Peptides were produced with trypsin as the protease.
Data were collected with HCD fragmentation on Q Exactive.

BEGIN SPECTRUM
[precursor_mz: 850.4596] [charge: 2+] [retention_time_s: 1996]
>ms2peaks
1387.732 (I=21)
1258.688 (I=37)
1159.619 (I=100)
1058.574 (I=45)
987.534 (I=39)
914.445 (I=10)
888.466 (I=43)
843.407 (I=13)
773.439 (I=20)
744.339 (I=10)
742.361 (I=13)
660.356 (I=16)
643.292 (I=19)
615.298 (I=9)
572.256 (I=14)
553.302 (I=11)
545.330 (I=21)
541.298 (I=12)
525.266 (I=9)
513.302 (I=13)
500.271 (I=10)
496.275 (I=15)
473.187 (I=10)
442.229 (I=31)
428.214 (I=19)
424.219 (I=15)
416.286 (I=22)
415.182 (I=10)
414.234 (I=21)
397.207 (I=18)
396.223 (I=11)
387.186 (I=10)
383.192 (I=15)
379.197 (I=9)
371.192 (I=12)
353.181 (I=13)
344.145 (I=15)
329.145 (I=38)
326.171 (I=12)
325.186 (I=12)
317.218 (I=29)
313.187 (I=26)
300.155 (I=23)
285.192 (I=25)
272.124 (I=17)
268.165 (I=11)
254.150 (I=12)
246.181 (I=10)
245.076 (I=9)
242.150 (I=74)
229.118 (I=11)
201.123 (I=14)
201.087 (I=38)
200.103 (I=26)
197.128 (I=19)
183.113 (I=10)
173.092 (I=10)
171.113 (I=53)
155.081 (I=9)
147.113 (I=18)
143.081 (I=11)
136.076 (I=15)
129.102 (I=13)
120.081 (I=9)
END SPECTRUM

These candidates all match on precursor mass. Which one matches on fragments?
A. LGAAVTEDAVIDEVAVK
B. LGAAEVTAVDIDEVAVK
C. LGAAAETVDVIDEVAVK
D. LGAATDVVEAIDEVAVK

The answer is LGAAEVTAVDIDEVAVK, option B. b and y ions matched: 13 for A, 18 for B, 12 for C and 12 for D.

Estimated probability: 99%
Ion assignments:
ion	m/z
y1-H2O	129.102
AA internal	143.081
y1	147.113
TA-H2O internal	155.081
b2	171.113
TA internal	173.092
VT-H2O internal	183.113
GAA internal	200.103
AE internal	201.087
VT internal	201.123
EV internal	229.118
b3	242.150
DE internal	245.076
y2	246.181
AAE internal	272.124
a4	285.192
AEV internal	300.155
b4	313.187
y3	317.218
GAAE internal	329.145
DID internal	344.145
AAEV internal	371.192
TAVD internal	387.186
a5	414.234
DEVA internal	415.182
y4	416.286
b5-H2O	424.219
b5	442.229
DIDE internal	473.187
a6	513.302
b6	541.298
y5	545.330
y6	660.356
y7	773.439
y8	888.466
y9	987.534
y10	1058.574
y11	1159.619
y12	1258.688
y13	1387.732